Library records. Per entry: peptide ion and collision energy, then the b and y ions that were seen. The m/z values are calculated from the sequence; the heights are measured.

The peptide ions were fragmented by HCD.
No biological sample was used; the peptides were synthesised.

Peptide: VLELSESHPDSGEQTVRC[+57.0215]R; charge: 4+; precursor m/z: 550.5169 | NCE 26
[
1) m_z:213.16 | height:190 | annotation:b2
2) m_z:342.20 | height:50 | annotation:b3
3) m_z:410.22 | height:10 | annotation:y6^2
4) m_z:435.54 | height:10 | annotation:y11^3
5) m_z:481.22 | height:20 | annotation:y12^3
6) m_z:510.24 | height:30 | annotation:y13^3
7) m_z:546.76 | height:40 | annotation:y9^2
8) m_z:553.25 | height:30 | annotation:y14^3
9) m_z:582.26 | height:280 | annotation:y15^3
10) m_z:619.96 | height:340 | annotation:y16^3
11) m_z:652.80 | height:220 | annotation:y11^2
12) m_z:662.97 | height:999 | annotation:y17^3
13) m_z:700.66 | height:270 | annotation:y18^3
14) m_z:721.33 | height:50 | annotation:y12^2
15) m_z:764.85 | height:50 | annotation:y13^2
16) m_z:829.37 | height:30 | annotation:y14^2
17) m_z:872.89 | height:80 | annotation:y15^2
18) m_z:929.43 | height:10 | annotation:y16^2
]

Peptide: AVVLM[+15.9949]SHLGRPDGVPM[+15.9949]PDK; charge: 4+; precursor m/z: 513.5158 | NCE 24
[
1) m_z:171.11 | height:110 | annotation:b2
2) m_z:556.93 | height:40 | annotation:y15^3
3) m_z:592.79 | height:20 | annotation:y11^2
4) m_z:594.63 | height:210 | annotation:y16^3
5) m_z:627.65 | height:999 | annotation:y17^3
6) m_z:649.33 | height:10 | annotation:y12^2
7) m_z:660.67 | height:60 | annotation:y18^3
8) m_z:761.38 | height:30 | annotation:y14^2
9) m_z:834.90 | height:30 | annotation:y15^2
]

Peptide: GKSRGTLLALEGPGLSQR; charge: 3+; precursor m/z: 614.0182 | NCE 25
[
1) m_z:175.12 | height:40 | annotation:y1
2) m_z:186.12 | height:30 | annotation:b2
3) m_z:303.18 | height:30 | annotation:y2
4) m_z:329.19 | height:539 | annotation:y6^2
5) m_z:350.71 | height:40 | annotation:b7^2
6) m_z:357.70 | height:350 | annotation:y7^2
7) m_z:390.21 | height:230 | annotation:y3
8) m_z:407.25 | height:210 | annotation:b8^2
9) m_z:422.22 | height:60 | annotation:y8^2
10) m_z:442.77 | height:659 | annotation:b9^2
11) m_z:478.76 | height:100 | annotation:y9^2
12) m_z:499.31 | height:749 | annotation:b10^2
13) m_z:503.29 | height:60 | annotation:y4
14) m_z:514.28 | height:40 | annotation:y10^2
15) m_z:560.32 | height:140 | annotation:y5
16) m_z:563.83 | height:739 | annotation:b11^2
17) m_z:587.33 | height:20 | annotation:b6
18) m_z:592.34 | height:509 | annotation:b12^2
19) m_z:640.87 | height:30 | annotation:b13^2
20) m_z:657.37 | height:689 | annotation:y6
21) m_z:669.38 | height:40 | annotation:b14^2
22) m_z:700.41 | height:90 | annotation:b7
23) m_z:714.39 | height:999 | annotation:y7
24) m_z:725.92 | height:50 | annotation:b15^2
25) m_z:813.49 | height:140 | annotation:b8
26) m_z:827.97 | height:60 | annotation:y16^2
27) m_z:843.43 | height:500 | annotation:y8
28) m_z:884.53 | height:300 | annotation:b9
29) m_z:956.52 | height:110 | annotation:y9
30) m_z:997.62 | height:100 | annotation:b10
31) m_z:1027.55 | height:70 | annotation:y10
32) m_z:1126.66 | height:120 | annotation:b11
33) m_z:1183.68 | height:100 | annotation:b12
]

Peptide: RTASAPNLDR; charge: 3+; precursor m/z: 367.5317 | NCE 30
[
1) m_z:175.12 | height:529 | annotation:y1
2) m_z:258.16 | height:40 | annotation:b2
3) m_z:290.15 | height:200 | annotation:y2
4) m_z:307.67 | height:460 | annotation:y5^2
5) m_z:329.19 | height:140 | annotation:b3
6) m_z:403.23 | height:420 | annotation:y3
7) m_z:416.23 | height:699 | annotation:b4
8) m_z:463.74 | height:60 | annotation:b9^2
9) m_z:472.74 | height:20 | annotation:y9^2
10) m_z:487.26 | height:999 | annotation:b5
11) m_z:517.27 | height:939 | annotation:y4
12) m_z:614.33 | height:539 | annotation:y5
13) m_z:698.36 | height:70 | annotation:b7
]

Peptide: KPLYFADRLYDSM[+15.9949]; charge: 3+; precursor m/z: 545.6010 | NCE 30
[
1) m_z:166.05 | height:869 | annotation:y1
2) m_z:226.15 | height:100 | annotation:b2
3) m_z:253.09 | height:310 | annotation:y2
4) m_z:339.24 | height:90 | annotation:b3
5) m_z:368.11 | height:50 | annotation:y3
6) m_z:496.27 | height:170 | annotation:b8^2
7) m_z:502.30 | height:160 | annotation:b4
8) m_z:552.81 | height:180 | annotation:b9^2
9) m_z:634.35 | height:300 | annotation:b10^2
10) m_z:649.37 | height:80 | annotation:b5
11) m_z:691.86 | height:999 | annotation:b11^2
12) m_z:735.37 | height:599 | annotation:b12^2
13) m_z:835.43 | height:40 | annotation:b7
14) m_z:915.39 | height:50 | annotation:y7
]

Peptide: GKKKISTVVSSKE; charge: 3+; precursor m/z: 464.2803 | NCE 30
[
1) m_z:148.06 | height:290 | annotation:y1
2) m_z:186.12 | height:210 | annotation:b2
3) m_z:275.15 | height:110 | annotation:y5^2
4) m_z:276.16 | height:240 | annotation:y2
5) m_z:278.20 | height:70 | annotation:b5^2
6) m_z:314.22 | height:30 | annotation:b3
7) m_z:321.72 | height:80 | annotation:b6^2
8) m_z:324.68 | height:30 | annotation:y6^2
9) m_z:363.19 | height:200 | annotation:y3
10) m_z:372.24 | height:200 | annotation:b7^2
11) m_z:421.78 | height:709 | annotation:b8^2
12) m_z:442.31 | height:60 | annotation:b4
13) m_z:450.22 | height:899 | annotation:y4
14) m_z:471.31 | height:260 | annotation:b9^2
15) m_z:514.83 | height:90 | annotation:b10^2
16) m_z:539.31 | height:60 | annotation:y10^2
17) m_z:549.29 | height:999 | annotation:y5
18) m_z:555.40 | height:90 | annotation:b5
19) m_z:558.34 | height:100 | annotation:b11^2
20) m_z:603.36 | height:230 | annotation:y11^2
21) m_z:622.39 | height:80 | annotation:b12^2
22) m_z:642.43 | height:80 | annotation:b6
23) m_z:648.36 | height:210 | annotation:y6
24) m_z:743.48 | height:120 | annotation:b7
25) m_z:749.40 | height:60 | annotation:y7
26) m_z:836.44 | height:50 | annotation:y8
27) m_z:842.55 | height:150 | annotation:b8
28) m_z:941.61 | height:30 | annotation:b9
29) m_z:949.52 | height:30 | annotation:y9
30) m_z:1028.65 | height:20 | annotation:b10
31) m_z:1115.68 | height:20 | annotation:b11
]

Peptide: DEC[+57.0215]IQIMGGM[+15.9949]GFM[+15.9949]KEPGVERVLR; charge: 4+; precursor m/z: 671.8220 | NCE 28
[
1) m_z:175.12 | height:103 | annotation:y1
2) m_z:245.08 | height:344 | annotation:b2
3) m_z:405.11 | height:861 | annotation:b3
4) m_z:463.28 | height:310 | annotation:y8^2
5) m_z:518.19 | height:138 | annotation:b4
6) m_z:579.96 | height:34 | annotation:y15^3
7) m_z:591.85 | height:34 | annotation:y10^2
8) m_z:598.97 | height:344 | annotation:y16^3
9) m_z:642.65 | height:999 | annotation:y17^3
10) m_z:665.37 | height:69 | annotation:y11^2
11) m_z:680.35 | height:999 | annotation:y18^3
12) m_z:723.03 | height:896 | annotation:y19^3
13) m_z:759.33 | height:69 | annotation:b6
14) m_z:760.73 | height:413 | annotation:y20^3
15) m_z:767.41 | height:34 | annotation:y13^2
16) m_z:814.07 | height:241 | annotation:y21^3
17) m_z:897.95 | height:103 | annotation:y16^2
18) m_z:963.47 | height:172 | annotation:y17^2
19) m_z:1020.02 | height:103 | annotation:y18^2
]

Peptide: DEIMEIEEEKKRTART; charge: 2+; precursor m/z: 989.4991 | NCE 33
[
1) m_z:245.08 | height:410 | annotation:b2
2) m_z:347.20 | height:70 | annotation:y3
3) m_z:358.16 | height:430 | annotation:b3
4) m_z:448.25 | height:140 | annotation:y4
5) m_z:489.20 | height:130 | annotation:b4
6) m_z:495.30 | height:130 | annotation:y8^2
7) m_z:559.82 | height:220 | annotation:y9^2
8) m_z:618.24 | height:160 | annotation:b5
9) m_z:624.34 | height:50 | annotation:y10^2
10) m_z:680.88 | height:300 | annotation:y11^2
11) m_z:731.33 | height:50 | annotation:b6
12) m_z:745.40 | height:100 | annotation:y12^2
13) m_z:810.92 | height:50 | annotation:y13^2
14) m_z:860.54 | height:70 | annotation:y7
15) m_z:867.46 | height:400 | annotation:y14^2
16) m_z:929.97 | height:569 | annotation:b15^2
17) m_z:931.99 | height:999 | annotation:y15^2
]

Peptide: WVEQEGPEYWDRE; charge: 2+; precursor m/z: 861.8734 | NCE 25
[
1) m_z:148.06 | height:80 | annotation:y1
2) m_z:286.15 | height:440 | annotation:b2
3) m_z:304.16 | height:160 | annotation:y2
4) m_z:415.20 | height:300 | annotation:b3
5) m_z:419.19 | height:210 | annotation:y3
6) m_z:497.72 | height:80 | annotation:y7^2
7) m_z:526.23 | height:80 | annotation:y8^2
8) m_z:543.26 | height:140 | annotation:b4
9) m_z:605.27 | height:380 | annotation:y4
10) m_z:672.30 | height:200 | annotation:b5
11) m_z:719.30 | height:160 | annotation:y11^2
12) m_z:768.33 | height:230 | annotation:y5
13) m_z:994.43 | height:420 | annotation:y7
14) m_z:1051.45 | height:999 | annotation:y8
15) m_z:1180.49 | height:410 | annotation:y9
16) m_z:1308.55 | height:310 | annotation:y10
17) m_z:1437.59 | height:529 | annotation:y11
18) m_z:1536.66 | height:70 | annotation:y12
]

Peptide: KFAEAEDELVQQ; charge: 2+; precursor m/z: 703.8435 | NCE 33
[
1) m_z:147.08 | height:999 | annotation:y1
2) m_z:275.14 | height:545 | annotation:y2
3) m_z:276.17 | height:26 | annotation:b2
4) m_z:347.21 | height:65 | annotation:b3
5) m_z:374.20 | height:65 | annotation:y3
6) m_z:396.18 | height:13 | annotation:b7^2
7) m_z:460.70 | height:52 | annotation:b8^2
8) m_z:476.25 | height:117 | annotation:b4
9) m_z:517.25 | height:13 | annotation:b9^2
10) m_z:547.29 | height:117 | annotation:b5
11) m_z:676.33 | height:156 | annotation:b6
12) m_z:791.36 | height:208 | annotation:b7
13) m_z:920.40 | height:571 | annotation:b8
14) m_z:1033.48 | height:714 | annotation:b9
15) m_z:1132.55 | height:337 | annotation:b10
16) m_z:1260.61 | height:65 | annotation:b11
]

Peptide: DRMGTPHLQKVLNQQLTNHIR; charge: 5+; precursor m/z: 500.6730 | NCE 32
[
1) m_z:175.12 | height:707 | annotation:y1
2) m_z:213.13 | height:609 | annotation:y3^2
3) m_z:270.16 | height:219 | annotation:y4^2
4) m_z:272.14 | height:73 | annotation:b2
5) m_z:281.13 | height:73 | annotation:b5^2
6) m_z:288.20 | height:779 | annotation:y2
7) m_z:320.68 | height:317 | annotation:y5^2
8) m_z:329.65 | height:146 | annotation:b6^2
9) m_z:377.22 | height:341 | annotation:y6^2
10) m_z:398.18 | height:779 | annotation:b7^2
11) m_z:412.90 | height:292 | annotation:y10^3
12) m_z:421.89 | height:195 | annotation:b11^3
13) m_z:425.26 | height:755 | annotation:y3
14) m_z:441.25 | height:122 | annotation:y7^2
15) m_z:454.72 | height:268 | annotation:b8^2
16) m_z:459.59 | height:171 | annotation:b12^3
17) m_z:460.20 | height:171 | annotation:b4
18) m_z:497.60 | height:73 | annotation:b13^3
19) m_z:505.28 | height:366 | annotation:y8^2
20) m_z:518.75 | height:536 | annotation:b9^2
21) m_z:539.30 | height:999 | annotation:y4
22) m_z:540.29 | height:585 | annotation:b14^3
23) m_z:561.24 | height:975 | annotation:b5
24) m_z:562.30 | height:292 | annotation:y9^2
25) m_z:569.00 | height:122 | annotation:y14^3
26) m_z:582.80 | height:585 | annotation:b10^2
27) m_z:582.97 | height:268 | annotation:b15^3
28) m_z:614.69 | height:171 | annotation:y15^3
29) m_z:618.84 | height:341 | annotation:y10^2
30) m_z:620.67 | height:73 | annotation:b16^3
31) m_z:632.33 | height:512 | annotation:b11^2
32) m_z:640.35 | height:926 | annotation:y5
33) m_z:654.35 | height:49 | annotation:b17^3
34) m_z:658.30 | height:24 | annotation:b6
35) m_z:668.38 | height:73 | annotation:y11^2
36) m_z:688.88 | height:366 | annotation:b12^2
37) m_z:732.43 | height:122 | annotation:y12^2
38) m_z:745.90 | height:97 | annotation:b13^2
39) m_z:753.44 | height:341 | annotation:y6
40) m_z:795.36 | height:122 | annotation:b7
41) m_z:809.93 | height:49 | annotation:b14^2
42) m_z:873.96 | height:49 | annotation:b15^2
43) m_z:881.50 | height:146 | annotation:y7
44) m_z:908.44 | height:97 | annotation:b8
]

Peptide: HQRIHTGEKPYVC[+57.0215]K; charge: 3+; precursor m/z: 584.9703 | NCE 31
[
1) m_z:147.11 | height:333 | annotation:y1
2) m_z:307.14 | height:999 | annotation:y2
3) m_z:336.69 | height:222 | annotation:b5^2
4) m_z:387.21 | height:222 | annotation:b6^2
5) m_z:406.21 | height:222 | annotation:y3
6) m_z:415.72 | height:222 | annotation:b7^2
7) m_z:480.24 | height:444 | annotation:b8^2
8) m_z:535.31 | height:333 | annotation:b4
9) m_z:541.27 | height:222 | annotation:y9^2
10) m_z:544.29 | height:777 | annotation:b9^2
11) m_z:666.33 | height:666 | annotation:y5
12) m_z:672.37 | height:222 | annotation:b5
13) m_z:674.35 | height:444 | annotation:b11^2
14) m_z:723.88 | height:999 | annotation:b12^2
15) m_z:744.39 | height:222 | annotation:y12^2
16) m_z:803.90 | height:222 | annotation:b13^2
17) m_z:808.42 | height:444 | annotation:y13^2
18) m_z:1087.58 | height:111 | annotation:b9
]

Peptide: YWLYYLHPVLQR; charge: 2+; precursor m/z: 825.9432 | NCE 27
[
1) m_z:175.12 | height:80 | annotation:y1
2) m_z:303.18 | height:40 | annotation:y2
3) m_z:350.15 | height:749 | annotation:b2
4) m_z:375.22 | height:30 | annotation:y6^2
5) m_z:416.26 | height:70 | annotation:y3
6) m_z:431.77 | height:20 | annotation:y7^2
7) m_z:463.23 | height:450 | annotation:b3
8) m_z:513.30 | height:90 | annotation:y8^2
9) m_z:515.33 | height:20 | annotation:y4
10) m_z:594.83 | height:330 | annotation:y9^2
11) m_z:612.38 | height:999 | annotation:y5
12) m_z:626.30 | height:170 | annotation:b4
13) m_z:651.37 | height:490 | annotation:y10^2
14) m_z:744.41 | height:170 | annotation:y11^2
15) m_z:749.44 | height:879 | annotation:y6
16) m_z:789.36 | height:130 | annotation:b5
17) m_z:862.53 | height:509 | annotation:y7
18) m_z:902.44 | height:120 | annotation:b6
19) m_z:1025.59 | height:589 | annotation:y8
20) m_z:1039.50 | height:250 | annotation:b7
21) m_z:1188.65 | height:490 | annotation:y9
22) m_z:1235.62 | height:20 | annotation:b9
23) m_z:1301.74 | height:340 | annotation:y10
24) m_z:1348.71 | height:20 | annotation:b10
25) m_z:1476.77 | height:30 | annotation:b11
]

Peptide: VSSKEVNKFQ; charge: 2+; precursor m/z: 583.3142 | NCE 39
[
1) m_z:147.08 | height:999 | annotation:y1
2) m_z:187.11 | height:190 | annotation:b2
3) m_z:294.14 | height:360 | annotation:y2
4) m_z:402.23 | height:30 | annotation:b4
5) m_z:422.24 | height:210 | annotation:y3
6) m_z:446.75 | height:130 | annotation:y7^2
7) m_z:490.26 | height:70 | annotation:y8^2
8) m_z:531.28 | height:300 | annotation:b5
9) m_z:533.78 | height:90 | annotation:y9^2
10) m_z:536.28 | height:230 | annotation:y4
11) m_z:630.35 | height:120 | annotation:b6
12) m_z:635.35 | height:150 | annotation:y5
13) m_z:744.39 | height:60 | annotation:b7
14) m_z:764.39 | height:190 | annotation:y6
15) m_z:892.49 | height:40 | annotation:y7
16) m_z:979.52 | height:40 | annotation:y8
17) m_z:1019.55 | height:40 | annotation:b9
]